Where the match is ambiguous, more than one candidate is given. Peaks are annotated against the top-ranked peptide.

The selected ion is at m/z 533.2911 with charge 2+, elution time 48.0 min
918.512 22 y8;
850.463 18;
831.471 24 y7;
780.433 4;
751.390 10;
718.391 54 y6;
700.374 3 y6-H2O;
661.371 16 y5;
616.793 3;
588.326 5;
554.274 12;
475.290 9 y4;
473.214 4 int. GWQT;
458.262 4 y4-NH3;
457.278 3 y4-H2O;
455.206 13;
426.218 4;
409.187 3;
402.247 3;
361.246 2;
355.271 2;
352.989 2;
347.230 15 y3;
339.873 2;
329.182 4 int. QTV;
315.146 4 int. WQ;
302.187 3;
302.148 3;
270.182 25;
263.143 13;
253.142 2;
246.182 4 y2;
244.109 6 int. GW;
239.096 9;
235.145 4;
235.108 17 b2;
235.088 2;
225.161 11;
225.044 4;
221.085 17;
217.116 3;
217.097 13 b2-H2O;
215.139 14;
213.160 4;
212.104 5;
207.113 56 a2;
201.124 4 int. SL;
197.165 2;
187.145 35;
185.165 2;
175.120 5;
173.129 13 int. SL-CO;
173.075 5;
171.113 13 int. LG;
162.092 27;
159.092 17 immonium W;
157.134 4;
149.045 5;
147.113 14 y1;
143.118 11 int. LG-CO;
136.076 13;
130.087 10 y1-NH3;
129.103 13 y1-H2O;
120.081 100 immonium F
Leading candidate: FSLGWQTVK (confidence 99%)
Calculated mass: 1064.5655 Da | Intensity explained: 60% | Source protein: Contactin-5 (CNTN5, O94779) | Residues: 712-720 | Protein's organism: Homo sapiens | Order taken from the database: none

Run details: The biological source of the sample is Homo sapiens. Tandem mass spectra were obtained by HCD.